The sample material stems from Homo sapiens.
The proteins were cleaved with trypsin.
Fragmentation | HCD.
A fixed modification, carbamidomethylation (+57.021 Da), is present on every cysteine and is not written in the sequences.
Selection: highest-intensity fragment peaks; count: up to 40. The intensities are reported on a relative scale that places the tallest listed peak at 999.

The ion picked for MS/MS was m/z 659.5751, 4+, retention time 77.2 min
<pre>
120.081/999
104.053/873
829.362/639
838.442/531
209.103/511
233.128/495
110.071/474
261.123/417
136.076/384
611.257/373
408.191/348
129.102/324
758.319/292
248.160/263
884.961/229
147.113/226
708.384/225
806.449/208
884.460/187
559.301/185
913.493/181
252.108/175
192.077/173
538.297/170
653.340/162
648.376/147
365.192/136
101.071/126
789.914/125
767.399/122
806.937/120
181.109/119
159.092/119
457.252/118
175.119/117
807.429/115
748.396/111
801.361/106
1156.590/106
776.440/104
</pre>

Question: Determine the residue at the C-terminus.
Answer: Lysine (K)

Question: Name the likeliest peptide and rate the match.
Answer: HNIMDFAMPYFIQVM[Oxidation]KEYLTK
Confidence in the match: near certain, 99%

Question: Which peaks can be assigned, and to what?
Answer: {"120.08": "Imm-F", "104.05": "Imm-M", "829.36": "b7", "838.44": "y13++", "233.13": "int. PY-CO", "110.07": "Imm-H", "261.12": "int. PY", "136.08": "Imm-Y", "611.26": "b5", "408.19": "int. PYF", "129.10": "y1-H2O", "758.32": "b6", "248.16": "y2", "147.11": "y1", "708.38": "y11++", "559.30": "y13+++", "252.11": "b2", "653.34": "y5", "365.19": "b3", "101.07": "Imm-Q", "789.91": "y12++", "748.40": "int. PYFIQV"}